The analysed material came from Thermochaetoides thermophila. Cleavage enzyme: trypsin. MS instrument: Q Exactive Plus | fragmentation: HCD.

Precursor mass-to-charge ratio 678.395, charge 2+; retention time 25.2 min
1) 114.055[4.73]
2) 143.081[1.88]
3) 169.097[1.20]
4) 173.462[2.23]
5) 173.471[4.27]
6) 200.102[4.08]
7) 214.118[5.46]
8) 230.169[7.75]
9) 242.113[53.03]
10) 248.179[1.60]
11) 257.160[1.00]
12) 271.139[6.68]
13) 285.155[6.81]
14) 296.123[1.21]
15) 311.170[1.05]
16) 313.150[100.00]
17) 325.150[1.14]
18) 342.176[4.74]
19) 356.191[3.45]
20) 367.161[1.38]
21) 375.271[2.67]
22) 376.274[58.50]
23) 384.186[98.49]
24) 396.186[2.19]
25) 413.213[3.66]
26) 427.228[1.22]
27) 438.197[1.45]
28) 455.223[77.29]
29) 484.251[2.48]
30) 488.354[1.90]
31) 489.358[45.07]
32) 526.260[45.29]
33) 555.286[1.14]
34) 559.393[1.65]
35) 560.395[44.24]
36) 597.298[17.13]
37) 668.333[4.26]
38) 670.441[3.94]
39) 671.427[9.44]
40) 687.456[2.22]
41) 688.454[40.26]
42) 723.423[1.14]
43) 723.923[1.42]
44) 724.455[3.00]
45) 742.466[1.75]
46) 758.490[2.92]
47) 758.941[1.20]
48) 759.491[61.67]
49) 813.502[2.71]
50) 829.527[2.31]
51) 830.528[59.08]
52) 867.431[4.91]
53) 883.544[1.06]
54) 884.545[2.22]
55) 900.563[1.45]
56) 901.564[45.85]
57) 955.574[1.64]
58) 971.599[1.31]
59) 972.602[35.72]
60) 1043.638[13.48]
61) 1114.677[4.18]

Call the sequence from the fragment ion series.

Charge 2+ and m/z 678.395 put the neutral mass of the precursor at 1354.775 Da.

y ions, from the C-terminus, starting at water plus a proton (19.018):
y1 376.274: +357.256 = K(+229.16)
y2 489.358: +113.084 = L/I
y3 560.395: +71.037 = A
y4 688.454: +128.059 = Q
y5 759.491: +71.037 = A
y6 830.528: +71.037 = A
y7 901.564: +71.036 = A
y8 972.602: +71.038 = A
y9 1043.638: +71.036 = A
y10 1114.677: +71.039 = A
Remaining mass between the last y ion and MH+: 241.11 = an unread stretch

The b-ion series, read from the N-terminus, with a start of 1.007 (one proton):
b1 114.055: +113.048 = A with the terminal +42.01
b2 242.113: +128.058 = Q
b3 313.150: +71.037 = A
b4 384.186: +71.036 = A
b5 455.223: +71.037 = A
b6 526.260: +71.037 = A
b7 597.298: +71.038 = A
b8 668.333: +71.035 = A
b10 867.431: +199.098 = tentatively A + Q, order unknown
From: last b ion; to: whole peptide (MH+ - H2O); difference: 470.34 = tentatively K(+229.16) + L/I, order unknown

The spectrum matches [Acetyl]-AQAAAAAAQAIK[TMT6plex], whose calculated mass is 1354.777 Da. The mass differences alone cannot distinguish L from I.

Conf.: very strong
Ion assignments:
b_1	114.055
AA internal	143.081
QA internal	200.102
a_2	214.118
intact tag	230.169
b_2	242.113
QAA internal	271.139
a_3	285.155
b_3-17	296.123
b_3	313.150
QAAA internal	342.176
a_4	356.191
b_4-17	367.161
y_1	376.274
b_4	384.186
a_5	427.228
b_5-17	438.197
b_5	455.223
y_2	489.358
b_6	526.260
y_3	560.395
b_7	597.298
b_8	668.333
y_4-18	670.441
y_4-17	671.427
y_4	688.454
y_5-17	742.466
y_5	759.491
y_6-17	813.502
y_6	830.528
b_10	867.431
y_7-17	884.545
y_7	901.564
y_8-17	955.574
y_8	972.602
y_9	1043.638
y_10	1114.677